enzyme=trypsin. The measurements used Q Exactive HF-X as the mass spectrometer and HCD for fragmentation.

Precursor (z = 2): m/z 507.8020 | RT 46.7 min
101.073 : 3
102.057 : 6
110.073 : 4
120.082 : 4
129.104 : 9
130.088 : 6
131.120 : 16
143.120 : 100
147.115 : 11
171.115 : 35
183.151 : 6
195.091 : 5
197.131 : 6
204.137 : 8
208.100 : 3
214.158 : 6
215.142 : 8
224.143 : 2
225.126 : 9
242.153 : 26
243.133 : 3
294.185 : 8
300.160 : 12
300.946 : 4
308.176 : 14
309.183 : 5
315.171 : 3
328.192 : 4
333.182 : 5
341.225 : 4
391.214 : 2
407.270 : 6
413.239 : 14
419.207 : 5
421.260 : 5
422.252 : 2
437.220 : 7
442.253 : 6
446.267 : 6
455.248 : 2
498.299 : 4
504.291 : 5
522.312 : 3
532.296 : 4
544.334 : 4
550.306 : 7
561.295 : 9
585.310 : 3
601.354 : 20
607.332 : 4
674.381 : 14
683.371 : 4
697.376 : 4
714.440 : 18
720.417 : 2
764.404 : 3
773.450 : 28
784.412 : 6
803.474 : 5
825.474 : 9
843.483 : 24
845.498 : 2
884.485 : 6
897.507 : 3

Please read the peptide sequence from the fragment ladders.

The precursor has m/z 507.8020 and charge 2+, which gives a neutral mass of 1013.589 Da.

The y ladder begins at 19.018 (water plus a proton) and is read from the C-terminus:
y1 147.115: +128.097 = K
y2 204.137: +57.022 = G
y3 333.182: +129.045 = E
y4 446.267: +113.085 = L/I
y5 561.295: +115.028 = D
y6 674.381: +113.086 = L/I
y7 773.450: +99.069 = V
Subtract the last y ion from the whole peptide (MH+): 241.15 = possibly L/I + Q (order not shown)

b ladder as read from the N-terminus, with a proton (1.007) as the base:
b2 242.153: +241.146 = possibly L/I + Q (order not shown)
b3 341.225: +99.072 = V

That gives (241.146 Da)VLDLEGK; these steps do not settle the rest. I and L are not distinguished.

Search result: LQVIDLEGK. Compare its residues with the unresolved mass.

LQ accounts for the 241.146 gap (calc. 241.143).
The peptide's calculated mass is 1013.576 Da.

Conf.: confident, 99%
Labelled peaks: 147.115 y1, 204.137 y2, 333.182 y3, 446.267 y4, 561.295 y5, 674.381 y6, 773.450 y7, 242.153 b2, 341.225 b3, 129.104 y1-H2O, 130.088 y1-NH3, 315.171 y3-H2O, 884.485 y8-NH3, 442.253 y8-H2O²⁺, 224.143 b2-H2O, 225.126 b2-NH3, 214.158 a2, 300.160 LEG internal, 328.192 VID internal, 101.073 imm Q, 102.057 imm E